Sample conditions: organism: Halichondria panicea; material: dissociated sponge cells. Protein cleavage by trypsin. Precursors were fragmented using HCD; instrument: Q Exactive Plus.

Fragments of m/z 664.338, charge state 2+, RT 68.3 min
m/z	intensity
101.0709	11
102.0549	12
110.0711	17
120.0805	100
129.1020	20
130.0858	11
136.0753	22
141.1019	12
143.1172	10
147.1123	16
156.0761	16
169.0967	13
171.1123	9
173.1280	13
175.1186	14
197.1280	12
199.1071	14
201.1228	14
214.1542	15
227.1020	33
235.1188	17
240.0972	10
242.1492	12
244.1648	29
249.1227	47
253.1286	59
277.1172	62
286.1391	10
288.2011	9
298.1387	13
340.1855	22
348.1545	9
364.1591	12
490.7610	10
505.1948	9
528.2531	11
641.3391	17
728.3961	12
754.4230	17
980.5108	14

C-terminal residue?
Histidine (H).

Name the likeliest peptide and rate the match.
FEAPEILFQPH
Assignment confidence: confident, 99%

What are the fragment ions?
101.0709	immonium Q
102.0549	immonium E
110.0711	immonium H
120.0805	immonium F
141.1019	internal AP-CO
156.0761	y1
169.0967	internal AP
199.1071	internal PE-CO
227.1020	internal PE
235.1188	y2-H2O
249.1227	a2
253.1286	y2
277.1172	b2
298.1387	internal EAP
340.1855	internal PEI
348.1545	b3
364.1591	y3-NH3
490.7610	y8++
528.2531	y4
641.3391	y5
728.3961	internal PEILFQ
754.4230	y6
980.5108	y8

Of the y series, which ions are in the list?
y1, y2, y4, y5, y6 and y8.

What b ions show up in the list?
b2 and b3.